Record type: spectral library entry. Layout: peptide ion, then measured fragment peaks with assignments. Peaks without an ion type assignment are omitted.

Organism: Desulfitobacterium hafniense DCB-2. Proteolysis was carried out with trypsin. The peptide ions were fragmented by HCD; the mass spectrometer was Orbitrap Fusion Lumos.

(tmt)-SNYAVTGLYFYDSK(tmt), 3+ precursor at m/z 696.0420
[120.082] 33 = F immonium
[136.077] 100 = Y immonium
[183.114] 6 = int VT-H2O
[201.125] 4 = int VT
[230.172] 29 = whole tag
[249.162] 3 = int LY-CO
[254.152] 4 = int AVT-H2O
[272.162] 4 = int AVT
[277.157] 2 = int LY
[283.146] 27 = int YF-CO
[289.210] 2 = a1
[311.142] 5 = int YF
[317.205] 3 = b1
[376.279] 27 = y1
[403.253] 3 = a2
[431.249] 18 = b2
[445.301] 3 = y2-H2O
[463.312] 74 = y2
[560.328] 5 = y3-H2O
[566.318] 14 = a3
[578.340] 62 = y3
[594.313] 51 = b3
[637.356] 14 = a4
[665.351] 97 = b4
[723.394] 5 = y4-H2O
[736.425] 5 = a5
[741.404] 58 = y4
[764.420] 40 = b5
[847.457] 6 = b6-H2O
[865.469] 21 = b6
[870.462] 3 = y5-H2O
[888.474] 36 = y5
[904.481] 19 = b7-H2O
[922.491] 89 = b7
[1007.581] 14 = a8
[1035.575] 44 = b8
[1051.537] 14 = y6
[1198.640] 8 = b9
Match probability: 99%